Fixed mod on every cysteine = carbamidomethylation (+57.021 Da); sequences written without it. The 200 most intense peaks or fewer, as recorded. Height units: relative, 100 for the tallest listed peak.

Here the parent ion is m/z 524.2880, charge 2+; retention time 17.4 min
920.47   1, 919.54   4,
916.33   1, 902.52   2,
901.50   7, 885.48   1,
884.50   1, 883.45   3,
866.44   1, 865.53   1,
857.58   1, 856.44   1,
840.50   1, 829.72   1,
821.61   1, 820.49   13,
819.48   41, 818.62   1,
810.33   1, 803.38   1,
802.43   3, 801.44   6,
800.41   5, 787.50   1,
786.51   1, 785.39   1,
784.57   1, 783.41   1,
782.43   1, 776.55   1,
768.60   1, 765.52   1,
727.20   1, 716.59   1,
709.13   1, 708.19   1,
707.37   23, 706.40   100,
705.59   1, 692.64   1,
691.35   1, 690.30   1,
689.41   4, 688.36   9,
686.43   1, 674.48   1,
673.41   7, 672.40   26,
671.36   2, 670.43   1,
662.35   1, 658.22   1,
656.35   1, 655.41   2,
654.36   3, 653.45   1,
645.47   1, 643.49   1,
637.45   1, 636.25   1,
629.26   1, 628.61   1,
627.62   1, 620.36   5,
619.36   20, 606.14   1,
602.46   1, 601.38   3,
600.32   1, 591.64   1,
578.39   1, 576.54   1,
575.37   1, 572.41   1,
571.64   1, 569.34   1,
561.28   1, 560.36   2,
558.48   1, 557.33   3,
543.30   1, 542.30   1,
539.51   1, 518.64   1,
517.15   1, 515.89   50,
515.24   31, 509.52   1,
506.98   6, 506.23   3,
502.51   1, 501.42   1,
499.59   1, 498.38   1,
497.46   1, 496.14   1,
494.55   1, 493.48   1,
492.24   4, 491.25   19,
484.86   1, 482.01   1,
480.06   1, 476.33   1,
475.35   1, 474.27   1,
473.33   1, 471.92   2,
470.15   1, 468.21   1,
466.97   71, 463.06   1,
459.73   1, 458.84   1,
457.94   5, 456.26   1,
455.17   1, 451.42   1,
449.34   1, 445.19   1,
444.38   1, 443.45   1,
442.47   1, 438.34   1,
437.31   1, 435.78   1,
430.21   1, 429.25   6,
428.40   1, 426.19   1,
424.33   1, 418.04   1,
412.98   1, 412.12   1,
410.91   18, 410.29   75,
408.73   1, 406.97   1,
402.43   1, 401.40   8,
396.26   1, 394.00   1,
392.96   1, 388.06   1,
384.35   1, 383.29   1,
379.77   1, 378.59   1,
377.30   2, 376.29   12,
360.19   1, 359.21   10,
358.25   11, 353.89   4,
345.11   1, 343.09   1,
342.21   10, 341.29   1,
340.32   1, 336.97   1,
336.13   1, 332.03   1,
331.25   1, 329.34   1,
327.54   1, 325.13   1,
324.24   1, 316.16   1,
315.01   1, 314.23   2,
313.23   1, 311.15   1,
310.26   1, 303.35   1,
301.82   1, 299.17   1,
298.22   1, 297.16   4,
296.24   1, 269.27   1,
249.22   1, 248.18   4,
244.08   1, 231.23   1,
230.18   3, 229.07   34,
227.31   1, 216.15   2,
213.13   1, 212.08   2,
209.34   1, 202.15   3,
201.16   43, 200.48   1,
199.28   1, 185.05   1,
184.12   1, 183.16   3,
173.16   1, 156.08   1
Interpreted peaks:
248.18 y2 +TK
376.29 y3 +Q
491.25 y4 +D
619.36 y5 +K
706.40 y6 +S
353.89 y6++
819.48 y7 +L
410.29 y7++
466.97 y8++ +L
229.07 b2 +DL
342.21 b3 +L
429.25 b4 +S
557.33 b5 +K
672.40 b6 +D
800.41 b7 +Q
901.50 b8 +T
358.25 y3-H2O
601.38 y5-H2O
688.36 y6-H2O
801.44 y7-H2O
654.36 b6-H2O
883.45 b8-H2O
201.16 a2
515.24 precursor-H2O++
377.30 y3 isotope
430.21 b4 isotope
492.24 y4 isotope
558.48 b5 isotope
602.46 y5-H2O isotope
620.36 y5 isotope
673.41 b6 isotope
707.37 y6 isotope
820.49 y7 isotope
884.50 b8-H2O isotope
902.52 b8 isotope
Best hit: DLLSKDQTK
Certainty: secure, 99%
Calculated mass: 1046.5608 Da | Mass error: +0.6 ppm | Bonds covered: 8 of 8 | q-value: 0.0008 | Observed mass: 1046.561 Da

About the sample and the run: Sample details: run type: standard; material: synthetic tryptic peptide pool. Acquisition details: instrument Orbitrap Fusion ETD, fragmentation CID. Fragment tolerance: 0.5 m/z. The sample consists of synthetic peptides.